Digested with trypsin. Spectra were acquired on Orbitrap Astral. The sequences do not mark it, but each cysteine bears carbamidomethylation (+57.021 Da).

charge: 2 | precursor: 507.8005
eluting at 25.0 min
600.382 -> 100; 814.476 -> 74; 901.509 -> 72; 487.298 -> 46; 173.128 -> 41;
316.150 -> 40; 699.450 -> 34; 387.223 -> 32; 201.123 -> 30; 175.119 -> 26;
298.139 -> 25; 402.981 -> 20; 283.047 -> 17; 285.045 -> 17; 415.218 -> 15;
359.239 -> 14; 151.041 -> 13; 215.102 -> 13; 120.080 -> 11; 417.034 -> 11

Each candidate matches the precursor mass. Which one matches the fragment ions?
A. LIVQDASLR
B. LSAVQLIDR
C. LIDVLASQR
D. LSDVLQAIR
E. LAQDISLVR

D: LSDVLQAIR.

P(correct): 99%
Fragment annotation: y1 175.12 | y3 359.24 | y4 487.30 | y5 600.38 | y6 699.45 | y7 814.48 | y8 901.51 | b2 201.12 | b3 316.15 | b4 415.22 | b3-H2O 298.14 | a2 173.13 | a4 387.22 | internal DV 215.10